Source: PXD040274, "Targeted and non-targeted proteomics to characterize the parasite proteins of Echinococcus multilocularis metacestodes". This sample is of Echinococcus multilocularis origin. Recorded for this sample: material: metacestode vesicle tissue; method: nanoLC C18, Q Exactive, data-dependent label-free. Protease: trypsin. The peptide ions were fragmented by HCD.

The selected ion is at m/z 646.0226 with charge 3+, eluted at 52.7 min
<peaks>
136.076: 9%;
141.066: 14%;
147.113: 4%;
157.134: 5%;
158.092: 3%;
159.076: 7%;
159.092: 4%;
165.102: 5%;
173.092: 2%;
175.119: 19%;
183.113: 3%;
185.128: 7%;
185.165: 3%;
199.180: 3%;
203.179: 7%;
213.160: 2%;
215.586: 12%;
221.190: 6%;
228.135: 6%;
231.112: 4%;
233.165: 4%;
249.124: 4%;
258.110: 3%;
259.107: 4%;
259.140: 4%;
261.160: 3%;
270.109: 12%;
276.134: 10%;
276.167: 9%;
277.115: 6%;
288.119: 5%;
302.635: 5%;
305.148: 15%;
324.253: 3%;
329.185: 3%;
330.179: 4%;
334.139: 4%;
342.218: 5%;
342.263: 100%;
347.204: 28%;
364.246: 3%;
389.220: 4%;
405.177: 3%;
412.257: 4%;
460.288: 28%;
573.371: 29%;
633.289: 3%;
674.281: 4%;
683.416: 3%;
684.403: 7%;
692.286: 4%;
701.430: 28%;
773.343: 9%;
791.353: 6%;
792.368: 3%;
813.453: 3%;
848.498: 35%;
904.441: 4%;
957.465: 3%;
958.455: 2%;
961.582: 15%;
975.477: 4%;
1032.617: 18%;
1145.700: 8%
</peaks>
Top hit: GTEFEGAVIALFQLLATR
Confidence: 0.99
Elemental formula: C89H142N22O26
Calculated mass: 1935.0466 Da
Mass error: -0.3 ppm
Intensity explained: 64%
From protein: Transport protein Sec61 alpha subunit (EmuJ_000793000, A0A068YDE8)
Position in protein: 236-253
Protein's organism: Echinococcus multilocularis
Residues whose order the peaks leave open: G1-T2, F4-A7
Identified fragments: y1 175.119 | y2 276.167 | y3 347.204 | y4 460.288 | y5 573.371 | y6 701.430 | y7 848.498 | y8 961.582 | y9 1032.617 | y10 1145.700 | b2 159.076 | b3 288.119 | b7 692.286 | b8 791.353 | b9 904.441 | b10 975.477 | y1-17 158.092 | y2-17 259.140 | y3-17 330.179 | y3-18^2 165.102 | y6-18 683.416 | y6-17 684.403 | b2-18 141.066 | b3-18 270.109 | b7-18 674.281 | b8-18 773.343 | b10-18 957.465 | internal IA-28 157.134 | internal AT 173.092 | internal IA 185.128 | internal VI-28 185.165 | internal VI 213.160 | internal GAV 228.135 | internal LF-28 233.165 | internal EGA 258.110 | internal LF 261.160 | internal FQ 276.134 | internal FEG 334.139 | internal LFQ 389.220 | internal FEGA 405.177